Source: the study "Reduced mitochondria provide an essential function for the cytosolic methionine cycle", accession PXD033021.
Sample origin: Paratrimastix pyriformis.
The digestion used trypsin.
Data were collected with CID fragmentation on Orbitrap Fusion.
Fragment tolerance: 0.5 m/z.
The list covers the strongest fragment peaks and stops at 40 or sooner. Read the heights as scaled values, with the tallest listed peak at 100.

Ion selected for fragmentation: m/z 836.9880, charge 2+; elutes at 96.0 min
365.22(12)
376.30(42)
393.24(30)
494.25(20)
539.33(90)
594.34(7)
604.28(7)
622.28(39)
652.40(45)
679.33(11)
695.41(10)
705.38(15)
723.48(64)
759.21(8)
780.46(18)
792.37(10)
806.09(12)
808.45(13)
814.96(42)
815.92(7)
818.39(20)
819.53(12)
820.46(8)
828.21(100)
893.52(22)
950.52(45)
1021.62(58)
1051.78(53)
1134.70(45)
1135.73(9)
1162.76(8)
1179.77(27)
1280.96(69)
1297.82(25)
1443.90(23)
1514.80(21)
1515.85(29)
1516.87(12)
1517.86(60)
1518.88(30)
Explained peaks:
  365.22 a1+
  376.30 y1+
  393.24 b1+
  494.25 b2+
  539.33 y2+
  594.34 a3+
  604.28 b3-H2O+
  622.28 b3+
  652.40 y3+
  695.41 a4+
  705.38 b4-H2O+
  723.48 b4+
  780.46 y4+
  808.45 a5+
  818.39 b5-H2O+
  819.53 b5-H2O+ M+1
  828.21 precursor-H2O++
  893.52 b6+
  950.52 y6+
  1021.62 b7+
  1051.78 y7+
  1134.70 b8+
  1135.73 b8+ M+1
  1162.76 y8-NH3+
  1179.77 y8+
  1280.96 y9+
  1297.82 b9+
Potential peptides:
* (+229.16)-YTQTLGQIYK(+229.16) (99%)
Elemental formula: C72[13C]8H127N15[15N]2O21 | Calculated mass: 1671.9602 Da | Precursor error: +0.8 ppm | Bond coverage: 8 of 9 | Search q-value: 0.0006 | Protein's organism: Paratrimastix pyriformis | Order not shown by the fragments: L5-G6